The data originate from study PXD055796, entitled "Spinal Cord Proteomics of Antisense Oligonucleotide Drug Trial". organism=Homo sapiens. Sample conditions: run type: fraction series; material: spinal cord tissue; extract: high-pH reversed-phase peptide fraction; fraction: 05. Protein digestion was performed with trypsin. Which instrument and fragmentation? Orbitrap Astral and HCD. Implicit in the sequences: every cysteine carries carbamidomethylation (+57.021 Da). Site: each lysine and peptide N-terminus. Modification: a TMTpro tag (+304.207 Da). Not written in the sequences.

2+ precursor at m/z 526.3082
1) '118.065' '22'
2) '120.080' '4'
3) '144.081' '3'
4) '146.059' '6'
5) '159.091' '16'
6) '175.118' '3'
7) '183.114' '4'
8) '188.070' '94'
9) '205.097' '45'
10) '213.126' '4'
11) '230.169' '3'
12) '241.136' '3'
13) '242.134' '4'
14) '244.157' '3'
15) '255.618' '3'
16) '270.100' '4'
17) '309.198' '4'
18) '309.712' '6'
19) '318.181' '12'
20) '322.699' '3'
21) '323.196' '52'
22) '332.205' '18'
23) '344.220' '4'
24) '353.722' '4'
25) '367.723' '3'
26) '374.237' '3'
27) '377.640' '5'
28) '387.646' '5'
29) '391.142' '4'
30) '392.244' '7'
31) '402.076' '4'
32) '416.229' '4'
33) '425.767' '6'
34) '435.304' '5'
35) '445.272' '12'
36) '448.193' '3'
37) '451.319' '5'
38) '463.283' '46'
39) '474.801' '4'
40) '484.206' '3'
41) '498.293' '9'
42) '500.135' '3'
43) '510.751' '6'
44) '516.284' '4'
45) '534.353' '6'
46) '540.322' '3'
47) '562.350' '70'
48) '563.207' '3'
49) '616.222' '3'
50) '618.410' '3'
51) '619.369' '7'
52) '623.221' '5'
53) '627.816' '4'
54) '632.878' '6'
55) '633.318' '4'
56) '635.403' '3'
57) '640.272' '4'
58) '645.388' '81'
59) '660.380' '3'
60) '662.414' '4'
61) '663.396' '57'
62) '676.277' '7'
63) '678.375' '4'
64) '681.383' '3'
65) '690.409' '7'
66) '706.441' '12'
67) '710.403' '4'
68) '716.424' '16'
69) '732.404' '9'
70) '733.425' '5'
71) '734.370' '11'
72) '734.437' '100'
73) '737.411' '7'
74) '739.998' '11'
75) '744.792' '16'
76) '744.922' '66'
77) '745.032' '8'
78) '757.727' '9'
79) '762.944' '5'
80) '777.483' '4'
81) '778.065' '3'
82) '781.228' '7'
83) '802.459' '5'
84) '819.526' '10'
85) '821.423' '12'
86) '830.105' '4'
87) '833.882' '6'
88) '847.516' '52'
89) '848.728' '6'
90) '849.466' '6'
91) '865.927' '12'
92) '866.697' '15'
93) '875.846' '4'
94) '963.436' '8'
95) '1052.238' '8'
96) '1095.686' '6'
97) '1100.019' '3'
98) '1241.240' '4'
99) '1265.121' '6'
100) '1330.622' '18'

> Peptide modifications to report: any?
None.

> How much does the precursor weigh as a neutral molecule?
The m/z less the proton mass (1.00728), all multiplied by 2, is 1050.602 Da.

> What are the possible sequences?
SAVTALW (secure)

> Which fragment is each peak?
[(159.091, "imm. W"), (205.097, "y1"), (318.181, "y2"), (392.244, "b1"), (445.272, "b2-H2O"), (463.283, "b2"), (534.353, "a3"), (562.350, "b3"), (635.403, "a4"), (645.388, "b4-H2O"), (660.380, "y6"), (663.396, "b4"), (706.441, "a5"), (716.424, "b5-H2O"), (734.437, "b5"), (819.526, "a6"), (847.516, "b6")]

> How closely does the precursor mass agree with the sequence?
Calc. m/z 526.3090, error -1.5 ppm.

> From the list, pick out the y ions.
y1, y2 and y6.